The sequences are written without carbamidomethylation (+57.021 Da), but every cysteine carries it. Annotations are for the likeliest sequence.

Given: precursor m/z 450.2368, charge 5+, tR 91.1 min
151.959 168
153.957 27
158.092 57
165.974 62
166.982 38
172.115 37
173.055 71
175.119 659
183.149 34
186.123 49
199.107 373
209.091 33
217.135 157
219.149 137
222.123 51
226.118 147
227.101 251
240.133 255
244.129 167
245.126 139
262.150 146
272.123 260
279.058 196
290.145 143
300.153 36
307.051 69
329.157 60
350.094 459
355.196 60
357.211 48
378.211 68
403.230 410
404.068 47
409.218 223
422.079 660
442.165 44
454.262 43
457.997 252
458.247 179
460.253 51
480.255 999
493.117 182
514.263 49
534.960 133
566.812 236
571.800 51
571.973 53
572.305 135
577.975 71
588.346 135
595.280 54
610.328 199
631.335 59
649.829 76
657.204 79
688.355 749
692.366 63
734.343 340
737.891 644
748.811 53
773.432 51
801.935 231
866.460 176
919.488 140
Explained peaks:
ion	m/z
y1-NH3	158.09
b2	173.06
y1	175.12
internal GK	186.12
internal PE-CO	199.11
internal PE-H2O	209.09
internal PE	227.10
a3	244.13
internal FP	245.13
b3	272.12
y2	290.15
internal PEK	355.20
internal EKV	357.21
y10+++	378.21
y3	403.23
internal PEKV	454.26
y8++	460.25
y14+++	534.96
y10++	566.81
y15+++	577.98
y5	588.35
y16+++	610.33
y11++	631.34
y12++	688.36
y18+++	692.37
y13++	737.89
y14++	801.94
y15++	866.46
y8	919.49
Candidates:
1. DGVFPEKVNEGRPYAGKIDR, probability 0.99
Mods: none
Elemental formula: C99H155N29O31
Theoretical neutral mass: 2246.1444 Da
Explained intensity: 50%
Bonds covered: 14 of 19
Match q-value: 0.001
Neutral mass: 2246.148 Da

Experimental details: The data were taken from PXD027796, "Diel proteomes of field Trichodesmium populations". Experimental condition: organism: Trichodesmium; material: colonies of mixed morphology; setting: open ocean surface, subtropical Atlantic; extract: SDS protein extract, tryptic digest. For digestion, trypsin was used. Analysis was carried out on Q Exactive HF.